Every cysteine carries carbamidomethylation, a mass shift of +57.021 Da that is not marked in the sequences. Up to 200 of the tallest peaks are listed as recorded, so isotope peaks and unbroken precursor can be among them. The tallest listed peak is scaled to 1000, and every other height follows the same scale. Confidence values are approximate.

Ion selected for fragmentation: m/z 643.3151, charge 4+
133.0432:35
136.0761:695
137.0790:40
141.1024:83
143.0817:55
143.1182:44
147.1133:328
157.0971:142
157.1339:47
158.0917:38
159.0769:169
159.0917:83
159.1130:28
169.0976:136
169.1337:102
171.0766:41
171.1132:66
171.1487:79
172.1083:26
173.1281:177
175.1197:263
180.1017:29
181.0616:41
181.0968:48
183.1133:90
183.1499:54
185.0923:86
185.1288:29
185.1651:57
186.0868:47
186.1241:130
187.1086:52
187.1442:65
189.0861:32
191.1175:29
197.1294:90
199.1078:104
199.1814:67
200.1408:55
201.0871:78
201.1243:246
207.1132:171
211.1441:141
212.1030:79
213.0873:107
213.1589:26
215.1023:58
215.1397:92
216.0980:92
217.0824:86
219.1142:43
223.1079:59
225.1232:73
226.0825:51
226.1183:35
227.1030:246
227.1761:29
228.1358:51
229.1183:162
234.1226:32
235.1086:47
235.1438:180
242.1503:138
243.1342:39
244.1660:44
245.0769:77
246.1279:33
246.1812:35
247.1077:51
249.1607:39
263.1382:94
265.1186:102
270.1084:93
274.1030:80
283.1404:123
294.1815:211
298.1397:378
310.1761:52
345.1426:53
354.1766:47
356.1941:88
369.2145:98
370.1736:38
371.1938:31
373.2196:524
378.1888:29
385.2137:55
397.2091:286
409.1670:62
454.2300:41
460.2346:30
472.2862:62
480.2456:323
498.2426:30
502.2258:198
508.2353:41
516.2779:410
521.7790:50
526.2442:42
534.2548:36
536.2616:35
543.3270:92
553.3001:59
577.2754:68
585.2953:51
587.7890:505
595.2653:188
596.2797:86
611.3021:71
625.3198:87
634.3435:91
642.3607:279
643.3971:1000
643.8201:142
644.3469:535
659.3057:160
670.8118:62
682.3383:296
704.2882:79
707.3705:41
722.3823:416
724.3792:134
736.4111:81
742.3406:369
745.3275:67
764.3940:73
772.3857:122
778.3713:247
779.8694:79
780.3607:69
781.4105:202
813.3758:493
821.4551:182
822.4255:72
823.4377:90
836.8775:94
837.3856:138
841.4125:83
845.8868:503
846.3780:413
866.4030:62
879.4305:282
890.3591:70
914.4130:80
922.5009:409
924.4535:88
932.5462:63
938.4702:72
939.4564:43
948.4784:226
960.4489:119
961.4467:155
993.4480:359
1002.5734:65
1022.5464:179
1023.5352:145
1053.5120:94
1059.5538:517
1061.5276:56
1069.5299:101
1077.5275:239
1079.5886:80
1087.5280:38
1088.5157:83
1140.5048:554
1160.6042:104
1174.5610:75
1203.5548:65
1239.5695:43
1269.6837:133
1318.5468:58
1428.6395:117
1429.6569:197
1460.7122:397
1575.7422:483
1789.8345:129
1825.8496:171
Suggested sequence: GVVEPAEVVDN(deam)GDQTHTVSYVPTR - very likely
Mods: deamidation on N11 | Theoretical neutral mass: 2569.2296 Da | Mass error: +0.6 ppm | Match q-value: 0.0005 | Protein match: Filamin-A isoform X1 (flna, A0A8M3AYA1) | Precursor neutral mass: 2569.231 Da
Fragment annotation: 175.1197 y1; 373.2196 y3; 472.2862 y4; 722.3823 y6; 821.4551 y7; 922.5009 y8; 1059.5538 y9; 1160.6042 y10; 1460.7122 y13; 1575.7422 y14; 845.8868 y15^2; 1789.8345 y16; 157.0971 b2; 553.3001 b6; 682.3383 b7; 781.4105 b8; 158.0917 y1-17; 356.1941 y3-17; 228.1358 y4-17^2; 836.8775 y15-18^2; 866.4030 b17-18^2; 298.1397 internal-EPA; 345.1426 internal-DQT; 397.2091 internal-VEPA; 611.3021 internal-PAEVVD; 136.0761 imm Y; 137.0790 imm Y M+1; 837.3856 y15-18^2 M+1

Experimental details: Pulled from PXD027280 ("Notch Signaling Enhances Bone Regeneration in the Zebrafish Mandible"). Taxon: Danio rerio. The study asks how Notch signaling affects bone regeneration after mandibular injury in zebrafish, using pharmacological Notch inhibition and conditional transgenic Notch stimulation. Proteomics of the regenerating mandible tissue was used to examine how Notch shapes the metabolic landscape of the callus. Conditions of this sample: material: regenerating mandible tissue. Digestion protease: trypsin. Instrument | Q Exactive HF. Peaks come from MaxQuant's processed lists, in which most multiply charged fragments are given as 1+.